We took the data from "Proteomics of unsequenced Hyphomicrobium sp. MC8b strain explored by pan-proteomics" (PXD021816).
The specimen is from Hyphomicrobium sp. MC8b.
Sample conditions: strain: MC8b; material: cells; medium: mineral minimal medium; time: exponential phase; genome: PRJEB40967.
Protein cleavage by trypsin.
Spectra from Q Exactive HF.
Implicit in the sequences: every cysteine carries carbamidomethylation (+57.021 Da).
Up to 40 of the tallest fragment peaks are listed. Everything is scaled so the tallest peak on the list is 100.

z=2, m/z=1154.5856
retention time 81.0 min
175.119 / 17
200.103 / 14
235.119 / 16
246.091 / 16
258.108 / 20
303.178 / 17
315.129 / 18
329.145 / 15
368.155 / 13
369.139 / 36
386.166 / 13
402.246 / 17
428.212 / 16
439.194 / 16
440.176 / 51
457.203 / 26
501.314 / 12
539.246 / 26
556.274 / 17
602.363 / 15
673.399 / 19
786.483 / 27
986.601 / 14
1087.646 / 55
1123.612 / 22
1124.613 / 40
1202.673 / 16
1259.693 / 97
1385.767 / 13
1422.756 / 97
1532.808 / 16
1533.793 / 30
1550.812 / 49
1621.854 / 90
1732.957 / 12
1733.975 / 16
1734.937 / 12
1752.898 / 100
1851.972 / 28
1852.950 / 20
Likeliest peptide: QADAAVMAQYGDTTVLATVVGAR (99%)
PTMs: none
Monoisotopic mass: 2307.1529 Da
Error: +1.6 ppm
Explained intensity: 84%
Backbone bonds with an ion: 19 of 22
Precursor neutral mass: 2307.157 Da
Fragment annotation: 175.119 [y1 +R], 303.178 [y3 +GA], 402.246 [y4 +V], 501.314 [y5 +V], 602.363 [y6 +T], 673.399 [y7 +A], 786.483 [y8 +L], 986.601 [y10 +TV], 1087.646 [y11 +T], 1202.673 [y12 +D], 1259.693 [y13 +G], 1422.756 [y14 +Y], 1550.812 [y15 +Q], 1621.854 [y16 +A], 1752.898 [y17 +M], 1851.972 [y18 +V], 200.103 [b2 +QA], 315.129 [b3 +D], 386.166 [b4 +A], 457.203 [b5 +A], 556.274 [b6 +V], 1532.808 [y15-H2O], 1533.793 [y15-NH3], 368.155 [b4-H2O], 369.139 [b4-NH3], 439.194 [b5-H2O], 440.176 [b5-NH3], 539.246 [b6-NH3], 258.108 [int. ADA], 329.145 [int. ADAA]